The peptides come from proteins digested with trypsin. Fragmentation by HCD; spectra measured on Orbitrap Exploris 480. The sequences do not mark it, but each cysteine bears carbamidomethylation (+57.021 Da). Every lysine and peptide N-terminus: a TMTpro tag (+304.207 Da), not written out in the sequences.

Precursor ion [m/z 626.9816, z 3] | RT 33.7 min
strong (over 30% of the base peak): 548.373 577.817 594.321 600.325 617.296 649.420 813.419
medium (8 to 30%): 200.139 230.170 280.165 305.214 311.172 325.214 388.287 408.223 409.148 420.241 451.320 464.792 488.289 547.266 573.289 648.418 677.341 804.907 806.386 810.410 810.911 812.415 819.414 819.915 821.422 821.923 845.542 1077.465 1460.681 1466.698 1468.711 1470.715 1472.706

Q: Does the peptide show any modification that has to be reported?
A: Yes, the following: phosphorylation on S8.

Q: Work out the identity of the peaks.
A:
- y1 +K, 451.32
- y2 +P, 548.37
- b1 +D, 420.24
- b3 +EQ, 677.34
- b4 +E, 806.39
- b6++ +MR, 547.27
- y6-H3PO4++, 488.29
- b8-H3PO4++, 617.30
- prec-H3PO4+++, 594.32
- tag ion, 305.21

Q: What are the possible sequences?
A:
1. DEQEMRAS[+79.9663]PK: confident, 99%

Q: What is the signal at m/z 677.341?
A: You are looking at b3 at m/z 677.341, which corresponds to the first 3 residues (DEQ), charge 1+.

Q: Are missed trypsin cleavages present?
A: Yes; the enzyme missed 1, after R6.

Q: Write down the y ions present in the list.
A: y1 and y2.

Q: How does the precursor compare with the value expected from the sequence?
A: We calculate m/z 626.9807, so the error is +1.4 ppm.